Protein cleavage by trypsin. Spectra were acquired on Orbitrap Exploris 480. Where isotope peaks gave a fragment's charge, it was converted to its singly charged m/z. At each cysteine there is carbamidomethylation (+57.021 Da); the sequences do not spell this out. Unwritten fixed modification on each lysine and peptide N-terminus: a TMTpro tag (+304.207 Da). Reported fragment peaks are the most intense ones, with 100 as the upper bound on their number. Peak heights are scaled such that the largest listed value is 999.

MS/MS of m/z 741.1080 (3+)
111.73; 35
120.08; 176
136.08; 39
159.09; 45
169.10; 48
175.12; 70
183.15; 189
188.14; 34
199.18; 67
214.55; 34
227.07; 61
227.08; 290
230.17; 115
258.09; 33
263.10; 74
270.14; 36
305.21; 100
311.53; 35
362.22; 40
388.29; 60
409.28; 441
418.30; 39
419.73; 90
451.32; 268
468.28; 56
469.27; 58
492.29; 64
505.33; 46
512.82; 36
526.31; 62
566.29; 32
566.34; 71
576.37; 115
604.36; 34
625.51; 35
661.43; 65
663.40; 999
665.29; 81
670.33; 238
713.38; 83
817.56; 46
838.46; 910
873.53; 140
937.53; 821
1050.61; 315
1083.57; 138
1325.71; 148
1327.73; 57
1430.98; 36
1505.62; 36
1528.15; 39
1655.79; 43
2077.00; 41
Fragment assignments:
| m/z | ion |
|---|---|
| 663.40 | y3 |
| 838.46 | b5 |
| 937.53 | b6 |
| 1050.61 | b7 |
| 451.32 | y1 |
| 120.08 | F immonium |
| 873.53 | y5 |
| 576.37 | b3 |
| 305.21 | tag ion |
| 263.10 | internal FD |
| 566.34 | y2 |
| 492.29 | y6-H2O++ |
| 505.33 | b2 |
| 418.30 | b1 |
Best candidate: LSAFDVILGQPIPDK
Confidence: 0.99
Calculated mass: 2220.3015 Da | Precursor error: +0.3 ppm | Cleavages seen: 10 of 14 | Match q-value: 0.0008 | Precursor neutral mass: 2220.302 Da | Residues whose order the peaks leave open: F4-D5, L8-Q10, P11-I12